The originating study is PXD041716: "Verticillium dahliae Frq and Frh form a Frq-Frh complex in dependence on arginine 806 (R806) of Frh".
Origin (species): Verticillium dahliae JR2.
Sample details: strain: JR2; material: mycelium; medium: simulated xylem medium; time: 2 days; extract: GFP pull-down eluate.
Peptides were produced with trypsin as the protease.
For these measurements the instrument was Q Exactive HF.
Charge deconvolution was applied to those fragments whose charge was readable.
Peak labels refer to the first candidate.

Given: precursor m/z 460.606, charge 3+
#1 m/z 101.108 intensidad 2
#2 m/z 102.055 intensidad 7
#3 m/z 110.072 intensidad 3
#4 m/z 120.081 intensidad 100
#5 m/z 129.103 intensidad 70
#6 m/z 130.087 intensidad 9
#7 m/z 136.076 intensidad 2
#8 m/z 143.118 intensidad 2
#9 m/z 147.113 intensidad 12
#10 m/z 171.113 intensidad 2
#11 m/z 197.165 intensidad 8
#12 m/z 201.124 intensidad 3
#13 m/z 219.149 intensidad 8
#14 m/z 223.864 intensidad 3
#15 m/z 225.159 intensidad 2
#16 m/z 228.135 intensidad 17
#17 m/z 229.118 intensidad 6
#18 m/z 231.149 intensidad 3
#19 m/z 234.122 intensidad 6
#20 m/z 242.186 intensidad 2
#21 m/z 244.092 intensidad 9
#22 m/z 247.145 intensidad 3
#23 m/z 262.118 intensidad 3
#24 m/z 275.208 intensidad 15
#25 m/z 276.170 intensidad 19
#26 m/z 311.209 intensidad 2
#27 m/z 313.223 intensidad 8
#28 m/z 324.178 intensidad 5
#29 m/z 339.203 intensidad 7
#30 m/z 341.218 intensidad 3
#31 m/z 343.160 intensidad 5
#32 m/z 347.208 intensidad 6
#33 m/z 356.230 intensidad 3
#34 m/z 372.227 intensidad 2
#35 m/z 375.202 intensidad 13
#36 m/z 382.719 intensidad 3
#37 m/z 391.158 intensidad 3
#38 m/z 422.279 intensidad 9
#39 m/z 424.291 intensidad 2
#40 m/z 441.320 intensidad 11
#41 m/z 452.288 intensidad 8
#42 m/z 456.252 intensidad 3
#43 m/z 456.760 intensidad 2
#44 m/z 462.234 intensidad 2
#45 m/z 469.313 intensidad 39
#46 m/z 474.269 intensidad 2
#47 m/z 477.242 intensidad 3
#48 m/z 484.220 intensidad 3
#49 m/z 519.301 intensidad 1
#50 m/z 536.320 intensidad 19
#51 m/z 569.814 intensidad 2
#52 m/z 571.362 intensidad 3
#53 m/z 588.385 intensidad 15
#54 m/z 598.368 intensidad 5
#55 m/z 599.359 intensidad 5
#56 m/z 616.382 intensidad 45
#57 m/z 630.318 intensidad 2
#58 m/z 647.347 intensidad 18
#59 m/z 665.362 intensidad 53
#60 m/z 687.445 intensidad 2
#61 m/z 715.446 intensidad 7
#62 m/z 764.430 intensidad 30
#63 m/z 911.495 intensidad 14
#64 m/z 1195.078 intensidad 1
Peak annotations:
y(1): 147.113
y(2): 275.208
y(3): 422.279
y(4): 536.320
y(5): 665.362
y(6): 764.430
y(6)^2+: 382.719
y(7): 911.495
y(7)^2+: 456.252
y(10)^2+: 569.814
b(2): 242.186
b(4): 356.230
b(5): 469.313
b(6): 616.382
b(7): 715.446
y(1)-H2O: 129.103
y(1)-NH3: 130.087
y(5)-H2O: 647.347
y(5)-H2O^2+: 324.178
b(2)-NH3: 225.159
b(4)-NH3: 339.203
b(5)-NH3: 452.288
b(6)-H2O: 598.368
b(6)-NH3: 599.359
a(1): 101.108
a(5): 441.320
a(6): 588.385
int. LG-CO: 143.118
int. LG: 171.113
int. VE-CO: 201.124
int. FV-CO: 219.149
int. LGG: 228.135
int. VE: 229.118
int. NF-CO: 234.122
int. EN: 244.092
int. FV: 247.145
int. NF: 262.118
int. FK: 276.170
int. LGGL: 341.218
int. VEN: 343.160
int. GGLF: 375.202
int. ENF: 391.158
imm. E: 102.055
imm. F: 120.081
Rank 1: KLGGLFVENFKK
Conf.: firm, 99%
Also possible: none
Formula: C66H106N16O16
Calculated mass: 1378.7973 Da
Backbone bonds with an ion: 9 of 11
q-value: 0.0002
Residues whose order the peaks leave open: K1-L2